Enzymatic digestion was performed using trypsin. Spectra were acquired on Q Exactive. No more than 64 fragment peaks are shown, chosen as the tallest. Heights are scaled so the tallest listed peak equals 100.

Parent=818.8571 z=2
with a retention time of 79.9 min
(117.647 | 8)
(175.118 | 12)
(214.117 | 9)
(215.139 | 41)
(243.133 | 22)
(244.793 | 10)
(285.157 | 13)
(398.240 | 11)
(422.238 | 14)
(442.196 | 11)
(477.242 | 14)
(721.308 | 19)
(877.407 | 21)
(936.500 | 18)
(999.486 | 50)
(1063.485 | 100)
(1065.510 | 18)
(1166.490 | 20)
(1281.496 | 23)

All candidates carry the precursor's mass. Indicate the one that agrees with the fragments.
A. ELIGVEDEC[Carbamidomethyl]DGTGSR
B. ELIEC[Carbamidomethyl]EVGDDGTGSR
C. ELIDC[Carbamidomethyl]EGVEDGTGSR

C
How many b and y ions match? 4 for A, 4 for B and 6 for C.

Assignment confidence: high, 99%
What each peak is: 175.118 y1 +R, 477.242 y5, 721.308 y7 +ED, 877.407 y9 +GV, 1281.496 y12 +DC[Carbamidomethyl]E, 243.133 b2 +EL, 215.139 a2